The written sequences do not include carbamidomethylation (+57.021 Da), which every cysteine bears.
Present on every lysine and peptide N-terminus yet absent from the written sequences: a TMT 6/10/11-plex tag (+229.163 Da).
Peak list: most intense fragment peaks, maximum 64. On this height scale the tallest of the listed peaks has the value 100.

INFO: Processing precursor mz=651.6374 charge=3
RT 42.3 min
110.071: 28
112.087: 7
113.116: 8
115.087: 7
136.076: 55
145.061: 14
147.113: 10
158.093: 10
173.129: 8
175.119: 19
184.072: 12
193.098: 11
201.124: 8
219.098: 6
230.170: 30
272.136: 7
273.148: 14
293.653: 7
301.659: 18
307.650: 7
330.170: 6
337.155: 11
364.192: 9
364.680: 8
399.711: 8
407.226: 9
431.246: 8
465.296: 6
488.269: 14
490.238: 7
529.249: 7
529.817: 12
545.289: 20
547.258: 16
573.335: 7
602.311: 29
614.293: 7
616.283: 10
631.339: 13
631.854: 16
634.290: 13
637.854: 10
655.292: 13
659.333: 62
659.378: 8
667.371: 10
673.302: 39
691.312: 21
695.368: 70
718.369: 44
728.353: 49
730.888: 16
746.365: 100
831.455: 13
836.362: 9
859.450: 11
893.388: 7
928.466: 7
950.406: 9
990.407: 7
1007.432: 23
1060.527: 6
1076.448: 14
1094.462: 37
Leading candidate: not identified
Observed mass: 1951.890 Da

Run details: Species: Drosophila melanogaster. Sample conditions: extract: iPOND streptavidin pull-down of EdU-labelled nascent chromatin; multiplexed conditions: EdU pulse and thymidine chase replicates. The protein sample was treated with trypsin for digestion. Fragmentation type: HCD.